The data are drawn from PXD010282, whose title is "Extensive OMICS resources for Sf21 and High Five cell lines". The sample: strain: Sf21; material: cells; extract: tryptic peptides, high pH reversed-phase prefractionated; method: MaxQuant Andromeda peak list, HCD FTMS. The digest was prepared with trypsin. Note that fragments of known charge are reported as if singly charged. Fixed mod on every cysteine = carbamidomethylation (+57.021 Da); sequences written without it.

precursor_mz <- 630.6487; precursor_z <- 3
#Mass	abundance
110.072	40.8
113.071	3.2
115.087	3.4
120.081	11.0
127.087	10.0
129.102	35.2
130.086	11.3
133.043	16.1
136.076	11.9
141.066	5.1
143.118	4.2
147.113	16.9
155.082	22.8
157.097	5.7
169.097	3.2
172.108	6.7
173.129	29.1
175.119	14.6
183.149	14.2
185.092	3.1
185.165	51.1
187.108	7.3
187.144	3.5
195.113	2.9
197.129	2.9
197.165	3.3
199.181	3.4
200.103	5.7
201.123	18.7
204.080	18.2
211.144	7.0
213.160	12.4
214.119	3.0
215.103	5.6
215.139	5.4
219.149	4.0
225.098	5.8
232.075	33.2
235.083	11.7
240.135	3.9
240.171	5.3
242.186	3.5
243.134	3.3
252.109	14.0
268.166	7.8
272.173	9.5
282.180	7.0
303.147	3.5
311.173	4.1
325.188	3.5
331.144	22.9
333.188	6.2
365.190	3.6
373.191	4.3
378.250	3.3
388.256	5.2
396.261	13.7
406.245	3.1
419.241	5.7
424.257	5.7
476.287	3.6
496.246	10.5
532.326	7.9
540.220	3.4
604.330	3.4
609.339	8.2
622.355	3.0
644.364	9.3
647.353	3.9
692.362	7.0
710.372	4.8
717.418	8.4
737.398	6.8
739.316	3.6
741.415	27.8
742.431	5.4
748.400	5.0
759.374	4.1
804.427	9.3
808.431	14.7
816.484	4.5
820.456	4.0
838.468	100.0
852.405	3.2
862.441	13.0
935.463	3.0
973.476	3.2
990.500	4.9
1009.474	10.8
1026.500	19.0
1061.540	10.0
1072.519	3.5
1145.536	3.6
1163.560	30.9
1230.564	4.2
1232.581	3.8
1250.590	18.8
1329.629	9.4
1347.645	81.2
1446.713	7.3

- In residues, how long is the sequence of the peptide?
  It contains 16 residues.

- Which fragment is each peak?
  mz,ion
175.119,y1
333.188,y3
609.339,y5
737.398,y6
808.431,y7
1026.500,y8
1163.560,y9
1250.590,y10
1347.645,y11
1446.713,y12
759.374,y13^2
213.160,b2
373.191,b3
1009.474,y8-NH3
1232.581,y10-H2O
1329.629,y11-H2O
185.165,a2
268.166,int AVP
331.144,int VCA
540.220,int PSHW[+31.9898]
739.316,int PSHW[+31.9898]AQ
110.072,H immonium
133.043,C(cam) immonium
136.076,Y immonium

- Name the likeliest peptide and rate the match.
  1. LVCAVPSHW[+31.9898]AQLYASR, 90%

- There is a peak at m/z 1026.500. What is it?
  m/z 1026.500 is y8: the last 8 residues (WAQLYASR), charge 1+.

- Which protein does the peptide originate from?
  Uncharacterized protein LOC118274517 isoform X1 (LOC118274517, A0A9R0DTU2, Spodoptera frugiperda), residues 306 to 321.

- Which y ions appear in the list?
  y1, y3, y5, y6, y7, y8, y9, y10, y11, y12 and y13.